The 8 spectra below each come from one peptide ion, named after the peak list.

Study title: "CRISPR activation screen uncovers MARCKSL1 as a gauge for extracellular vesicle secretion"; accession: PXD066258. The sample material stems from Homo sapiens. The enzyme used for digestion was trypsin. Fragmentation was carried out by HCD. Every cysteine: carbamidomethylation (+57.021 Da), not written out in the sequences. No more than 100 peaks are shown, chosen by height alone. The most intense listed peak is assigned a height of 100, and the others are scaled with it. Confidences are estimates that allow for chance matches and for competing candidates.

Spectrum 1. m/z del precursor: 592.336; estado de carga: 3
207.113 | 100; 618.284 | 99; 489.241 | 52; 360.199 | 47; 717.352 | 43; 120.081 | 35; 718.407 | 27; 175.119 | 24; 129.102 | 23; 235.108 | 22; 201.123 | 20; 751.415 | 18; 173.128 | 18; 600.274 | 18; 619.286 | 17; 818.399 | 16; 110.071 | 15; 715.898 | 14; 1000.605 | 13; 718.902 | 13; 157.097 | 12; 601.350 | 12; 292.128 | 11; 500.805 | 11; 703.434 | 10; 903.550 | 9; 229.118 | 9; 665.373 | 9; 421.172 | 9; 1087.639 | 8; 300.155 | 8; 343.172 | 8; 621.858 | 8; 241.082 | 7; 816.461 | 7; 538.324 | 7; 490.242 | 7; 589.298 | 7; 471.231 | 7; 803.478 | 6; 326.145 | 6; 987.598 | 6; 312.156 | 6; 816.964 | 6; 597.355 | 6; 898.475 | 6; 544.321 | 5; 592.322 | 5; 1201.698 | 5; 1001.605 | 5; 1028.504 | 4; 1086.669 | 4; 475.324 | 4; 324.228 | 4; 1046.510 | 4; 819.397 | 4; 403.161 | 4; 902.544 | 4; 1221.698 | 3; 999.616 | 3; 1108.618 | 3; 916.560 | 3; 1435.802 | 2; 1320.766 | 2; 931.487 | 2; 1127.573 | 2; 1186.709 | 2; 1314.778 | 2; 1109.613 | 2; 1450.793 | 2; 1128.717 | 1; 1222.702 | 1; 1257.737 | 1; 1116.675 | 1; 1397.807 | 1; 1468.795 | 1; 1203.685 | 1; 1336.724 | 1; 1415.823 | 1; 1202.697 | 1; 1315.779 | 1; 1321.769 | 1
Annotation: 475.32 y4, 703.43 y6, 903.55 y8, 1000.61 y9, 500.81 y9^2+, 1087.64 y10, 544.32 y10^2+, 1186.71 y11, 1257.74 y12, 589.30 b6, 129.10 y1-18, 157.10 a2, 120.08 imm(F), 1001.61 y9 isotope
Best candidate: SPFSVAVSPSLDLSKIK (85%)
Modified residues: none | Order not shown by the fragments: S1-V5, S10-L11, D12-L13, S14-K17

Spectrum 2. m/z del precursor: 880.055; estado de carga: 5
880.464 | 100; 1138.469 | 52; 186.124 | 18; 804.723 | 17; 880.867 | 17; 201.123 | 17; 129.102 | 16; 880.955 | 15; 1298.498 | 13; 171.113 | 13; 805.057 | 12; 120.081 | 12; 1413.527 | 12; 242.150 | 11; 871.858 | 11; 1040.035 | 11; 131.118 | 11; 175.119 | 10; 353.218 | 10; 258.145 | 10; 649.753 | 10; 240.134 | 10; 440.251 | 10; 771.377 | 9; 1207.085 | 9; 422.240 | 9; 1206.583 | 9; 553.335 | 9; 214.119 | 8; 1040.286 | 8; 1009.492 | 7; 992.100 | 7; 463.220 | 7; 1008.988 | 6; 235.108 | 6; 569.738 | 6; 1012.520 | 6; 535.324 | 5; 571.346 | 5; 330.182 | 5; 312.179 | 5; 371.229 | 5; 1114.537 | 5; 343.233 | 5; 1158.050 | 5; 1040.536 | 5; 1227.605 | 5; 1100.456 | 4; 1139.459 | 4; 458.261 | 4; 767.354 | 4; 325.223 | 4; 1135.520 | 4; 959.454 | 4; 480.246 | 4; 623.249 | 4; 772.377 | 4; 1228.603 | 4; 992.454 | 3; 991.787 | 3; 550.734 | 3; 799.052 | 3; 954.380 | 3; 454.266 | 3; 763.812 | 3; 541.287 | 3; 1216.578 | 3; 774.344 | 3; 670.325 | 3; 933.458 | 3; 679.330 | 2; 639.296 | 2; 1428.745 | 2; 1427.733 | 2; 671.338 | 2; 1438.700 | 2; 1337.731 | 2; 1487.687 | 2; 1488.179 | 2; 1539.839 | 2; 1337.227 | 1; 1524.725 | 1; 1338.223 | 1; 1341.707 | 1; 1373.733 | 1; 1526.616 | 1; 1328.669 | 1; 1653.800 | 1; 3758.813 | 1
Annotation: 175.12 y1, 312.18 y2, 541.29 y4, 670.33 y5, 771.38 y6, 1012.52 y8, 1227.61 y10, 1427.73 y12, 1337.23 y23^2+, 242.15 b2, 767.35 b7, 1524.73 b14, 772.38 y6 isotope, 1228.60 y10 isotope, 1337.73 y23^2+ isotope, 1338.22 y23^2+ 2nd isotope, 1428.75 y12 isotope
Best candidate: LQGEMAHIQVGQMTQAGLLEHLKLENVSLSQQLTETQHR (90%)
Modified residues: none | Order not shown by the fragments: L1-Q2, G3-H7, I8-T14, Q15-A16, G17-V27, S28-L29, S30-Q31, Q32-L33, T36-Q37

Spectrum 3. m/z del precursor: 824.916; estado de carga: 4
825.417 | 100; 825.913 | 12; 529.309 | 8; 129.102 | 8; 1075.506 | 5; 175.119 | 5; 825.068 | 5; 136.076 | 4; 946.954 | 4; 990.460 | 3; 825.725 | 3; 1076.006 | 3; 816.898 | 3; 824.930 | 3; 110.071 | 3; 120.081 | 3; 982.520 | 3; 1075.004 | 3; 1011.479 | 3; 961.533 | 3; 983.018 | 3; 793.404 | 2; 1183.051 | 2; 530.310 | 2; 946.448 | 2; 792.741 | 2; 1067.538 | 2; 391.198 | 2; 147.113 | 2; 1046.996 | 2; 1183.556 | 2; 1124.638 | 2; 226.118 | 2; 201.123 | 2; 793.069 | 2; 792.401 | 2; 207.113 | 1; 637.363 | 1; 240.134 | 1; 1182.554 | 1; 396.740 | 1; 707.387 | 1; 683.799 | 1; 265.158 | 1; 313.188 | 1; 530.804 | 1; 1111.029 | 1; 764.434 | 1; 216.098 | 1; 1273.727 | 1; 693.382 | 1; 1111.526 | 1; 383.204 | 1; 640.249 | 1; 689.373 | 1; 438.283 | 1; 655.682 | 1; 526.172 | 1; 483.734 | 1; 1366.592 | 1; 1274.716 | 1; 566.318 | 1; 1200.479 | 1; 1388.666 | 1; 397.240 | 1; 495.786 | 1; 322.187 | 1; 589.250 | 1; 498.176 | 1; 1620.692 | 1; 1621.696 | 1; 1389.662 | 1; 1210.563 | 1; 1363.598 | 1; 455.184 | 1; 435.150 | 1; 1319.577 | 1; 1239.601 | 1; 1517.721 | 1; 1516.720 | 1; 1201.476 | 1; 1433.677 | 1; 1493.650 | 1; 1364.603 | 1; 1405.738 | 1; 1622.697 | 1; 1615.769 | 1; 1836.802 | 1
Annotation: 175.12 y1, 529.31 y4, 265.16 y4^2+, 1388.67 y12, 1516.72 y13, 1615.77 y14, 946.45 y16^2+, 1075.00 y19^2+, 1182.55 y22^2+, 707.39 b7, 495.79 b10^2+, 1405.74 b15, 689.37 b7-18, 566.32 b12-17^2+, 216.10 int GAS, 110.07 imm(H), 120.08 imm(F), 530.31 y4 isotope, 946.95 y16^2+ isotope, 1075.51 y19^2+ isotope, 1076.01 y19^2+ 2nd isotope, 1183.05 y22^2+ isotope, 1183.56 y22^2+ 2nd isotope, 1389.66 y12 isotope, 1517.72 y13 isotope
Best candidate: LLQHGASLLGSAGAEFEVQDEKSGEVDPKER (90%)
Modified residues: none | Order not shown by the fragments: L1-S7, S11-A12, G13-E15, F16-E17, D20-D27, P28-E30

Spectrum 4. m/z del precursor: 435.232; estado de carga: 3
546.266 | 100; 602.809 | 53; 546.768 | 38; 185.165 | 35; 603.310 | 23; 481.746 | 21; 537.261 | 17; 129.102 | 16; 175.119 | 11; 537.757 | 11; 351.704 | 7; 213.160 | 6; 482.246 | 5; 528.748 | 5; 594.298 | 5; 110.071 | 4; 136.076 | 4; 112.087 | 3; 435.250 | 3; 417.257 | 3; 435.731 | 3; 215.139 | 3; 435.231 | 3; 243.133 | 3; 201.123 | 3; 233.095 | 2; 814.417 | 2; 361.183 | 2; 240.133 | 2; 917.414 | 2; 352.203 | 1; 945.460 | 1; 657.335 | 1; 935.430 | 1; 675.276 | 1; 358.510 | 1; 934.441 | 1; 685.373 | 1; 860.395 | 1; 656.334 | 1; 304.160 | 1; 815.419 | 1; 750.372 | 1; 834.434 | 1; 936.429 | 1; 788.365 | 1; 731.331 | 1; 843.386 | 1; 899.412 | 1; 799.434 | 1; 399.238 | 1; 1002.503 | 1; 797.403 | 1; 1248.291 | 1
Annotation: 175.12 y1, 417.26 y4, 351.70 y6^2+, 481.75 y8^2+, 546.27 y9^2+, 602.81 y10^2+, 213.16 b2, 685.37 y6-17, 814.42 y7-17, 945.46 y8-17, 537.26 y9-18^2+, 594.30 y10-17^2+, 185.17 a2, 435.23 precursor^3+, 215.14 int IE-28, 243.13 int IE, 112.09 imm(R-17), 352.20 y6^2+ isotope, 482.25 y8^2+ isotope, 546.77 y9^2+ isotope, 603.31 y10^2+ isotope, 815.42 y7-17 isotope
Best candidate: VIEMEREGKGR (99%)
Modified residues: none | Order not shown by the fragments: M4-E5, R6-E7, G8-G10

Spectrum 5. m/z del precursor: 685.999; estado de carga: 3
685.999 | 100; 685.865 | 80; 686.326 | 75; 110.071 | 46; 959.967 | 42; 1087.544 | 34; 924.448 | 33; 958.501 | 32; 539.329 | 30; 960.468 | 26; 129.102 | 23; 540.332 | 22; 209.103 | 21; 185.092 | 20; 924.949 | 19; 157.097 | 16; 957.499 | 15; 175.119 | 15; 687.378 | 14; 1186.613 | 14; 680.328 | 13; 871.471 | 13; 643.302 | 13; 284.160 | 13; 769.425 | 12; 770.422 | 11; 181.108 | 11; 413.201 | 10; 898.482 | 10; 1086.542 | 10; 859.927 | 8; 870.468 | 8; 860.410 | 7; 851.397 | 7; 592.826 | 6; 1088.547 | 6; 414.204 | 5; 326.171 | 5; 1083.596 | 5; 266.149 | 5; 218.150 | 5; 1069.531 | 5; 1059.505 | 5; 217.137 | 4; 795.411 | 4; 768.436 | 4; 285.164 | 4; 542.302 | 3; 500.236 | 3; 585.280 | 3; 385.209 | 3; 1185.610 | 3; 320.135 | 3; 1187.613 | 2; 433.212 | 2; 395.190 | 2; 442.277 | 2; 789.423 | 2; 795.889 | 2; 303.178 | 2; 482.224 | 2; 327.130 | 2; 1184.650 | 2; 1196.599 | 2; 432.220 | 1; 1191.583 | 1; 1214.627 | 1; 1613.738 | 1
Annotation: 218.15 y2, 789.42 y7, 1191.58 y10, 795.41 y13^2+, 859.93 y14^2+, 924.45 y15^2+, 959.97 y16^2+, 209.10 b2, 433.21 b7^2+, 129.10 y1-18, 320.14 b3-18, 181.11 a2, 680.33 precursor-17^3+, 686.00 precursor^3+, 110.07 imm(H), 924.95 y15^2+ isotope, 960.47 y16^2+ isotope
Best candidate: HAEELERLCESNRVDAK (90%)
Modified residues: only the fixed ones | Order not shown by the fragments: L5-R7, L8-E10, S11-D15, A16-K17

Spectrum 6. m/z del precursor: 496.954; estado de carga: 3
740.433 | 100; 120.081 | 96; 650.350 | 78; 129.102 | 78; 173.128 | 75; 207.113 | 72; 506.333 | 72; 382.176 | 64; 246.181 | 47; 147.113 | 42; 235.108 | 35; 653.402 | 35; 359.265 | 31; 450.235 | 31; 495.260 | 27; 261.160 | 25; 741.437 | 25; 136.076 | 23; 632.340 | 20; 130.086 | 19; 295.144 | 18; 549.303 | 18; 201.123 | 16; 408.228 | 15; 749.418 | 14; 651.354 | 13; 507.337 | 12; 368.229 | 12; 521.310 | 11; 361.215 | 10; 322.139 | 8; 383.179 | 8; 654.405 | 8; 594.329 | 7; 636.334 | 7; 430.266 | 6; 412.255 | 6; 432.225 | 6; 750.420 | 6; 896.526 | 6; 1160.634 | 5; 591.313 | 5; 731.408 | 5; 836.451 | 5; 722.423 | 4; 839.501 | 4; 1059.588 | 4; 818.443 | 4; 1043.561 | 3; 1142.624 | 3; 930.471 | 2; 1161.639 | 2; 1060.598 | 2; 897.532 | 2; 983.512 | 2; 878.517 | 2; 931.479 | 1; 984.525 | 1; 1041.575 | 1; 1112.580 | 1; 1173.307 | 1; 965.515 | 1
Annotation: 147.11 y1, 246.18 y2, 359.27 y3, 506.33 y4, 653.40 y5, 740.43 y6, 839.50 y7, 896.53 y8, 1059.59 y9, 1160.63 y10, 201.12 b2, 430.27 b4, 650.35 b6, 749.42 b7, 836.45 b8, 983.51 b9, 129.10 y1-18, 130.09 y1-17, 722.42 y6-18, 878.52 y8-18, 1041.58 y9-18, 1142.62 y10-18, 412.26 b4-18, 632.34 b6-18, 731.41 b7-18, 818.44 b8-18, 965.52 b9-18, 1112.58 b10-18, 173.13 a2, 207.11 int SF-28, 235.11 int SF, 261.16 int FL, 295.14 int FF, 322.14 int TYG, 382.18 int SFF, 408.23 int FFL, 450.24 int KTYG, 495.26 int SFFL, 120.08 imm(F), 136.08 imm(Y), 383.18 int SFF isotope, 507.34 y4 isotope, 651.35 b6 isotope, 654.41 y5 isotope, 741.44 y6 isotope, 750.42 b7 isotope, 897.53 y8 isotope, 1060.60 y9 isotope, 1161.64 y10 isotope
Best candidate: SLKTYGVSFFLVK (99%)
Modified residues: none | Order not shown by the fragments: S1-L2

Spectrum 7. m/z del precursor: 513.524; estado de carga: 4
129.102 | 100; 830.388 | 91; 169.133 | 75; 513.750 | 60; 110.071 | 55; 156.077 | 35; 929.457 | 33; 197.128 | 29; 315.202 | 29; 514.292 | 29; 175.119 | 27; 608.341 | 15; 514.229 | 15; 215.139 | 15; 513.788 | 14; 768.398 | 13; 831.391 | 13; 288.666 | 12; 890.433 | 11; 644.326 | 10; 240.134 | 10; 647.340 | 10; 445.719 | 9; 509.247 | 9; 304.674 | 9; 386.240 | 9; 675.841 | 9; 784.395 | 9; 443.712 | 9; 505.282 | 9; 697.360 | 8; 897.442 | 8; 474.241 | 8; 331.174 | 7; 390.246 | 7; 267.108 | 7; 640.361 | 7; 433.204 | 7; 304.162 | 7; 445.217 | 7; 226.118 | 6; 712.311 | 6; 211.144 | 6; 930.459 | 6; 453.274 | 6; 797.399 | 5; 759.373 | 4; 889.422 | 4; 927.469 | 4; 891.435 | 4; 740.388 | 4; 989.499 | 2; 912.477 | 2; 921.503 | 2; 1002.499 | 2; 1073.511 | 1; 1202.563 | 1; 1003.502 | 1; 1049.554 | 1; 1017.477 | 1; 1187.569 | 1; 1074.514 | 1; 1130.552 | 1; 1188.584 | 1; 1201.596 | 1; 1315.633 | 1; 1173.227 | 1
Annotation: 156.08 y1, 608.34 y5, 304.67 y5^2+, 921.50 y8, 1049.55 y9, 889.42 b7, 445.22 b7^2+, 1002.50 b8, 1130.55 b9, 1187.57 b10, 1315.63 b11, 267.11 y2-18, 215.14 a2, 110.07 imm(H), 1003.50 b8 isotope
Best candidate: IESHRHELQGQKPLLEH (90%)
Modified residues: none | Order not shown by the fragments: I1-E7, P13-E16

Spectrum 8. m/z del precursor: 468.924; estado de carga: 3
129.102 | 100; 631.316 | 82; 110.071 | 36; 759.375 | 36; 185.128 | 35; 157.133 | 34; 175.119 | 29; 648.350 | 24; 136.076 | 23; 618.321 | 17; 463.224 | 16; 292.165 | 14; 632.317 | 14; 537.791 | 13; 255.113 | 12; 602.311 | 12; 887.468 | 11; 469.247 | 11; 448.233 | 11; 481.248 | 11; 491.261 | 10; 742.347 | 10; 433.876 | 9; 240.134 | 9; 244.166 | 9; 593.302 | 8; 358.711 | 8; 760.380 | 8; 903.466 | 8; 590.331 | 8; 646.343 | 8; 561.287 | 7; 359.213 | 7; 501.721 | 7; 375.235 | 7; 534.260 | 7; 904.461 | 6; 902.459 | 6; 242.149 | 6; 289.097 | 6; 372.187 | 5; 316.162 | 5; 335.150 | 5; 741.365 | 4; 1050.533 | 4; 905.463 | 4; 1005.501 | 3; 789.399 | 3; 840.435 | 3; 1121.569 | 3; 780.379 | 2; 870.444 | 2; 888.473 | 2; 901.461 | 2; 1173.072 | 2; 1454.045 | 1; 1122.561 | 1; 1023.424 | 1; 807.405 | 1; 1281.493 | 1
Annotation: 175.12 y1, 463.22 y4, 534.26 y5, 631.32 y6, 316.16 y6^2+, 759.38 y7, 887.47 y8, 1050.53 y9, 1121.57 y10, 561.29 y10^2+, 646.34 y12^2+, 185.13 b2, 741.37 y7-18, 742.35 y7-17, 870.44 y8-17, 602.31 y11-17^2+, 157.13 a2, 242.15 int AVA, 292.17 int YK, 491.26 int AYKQ, 136.08 imm(Y), 632.32 y6 isotope, 760.38 y7 isotope, 888.47 y8 isotope
Best candidate: LAVAYKQPASNSR (99%)
Modified residues: none | Order not shown by the fragments: S10-S12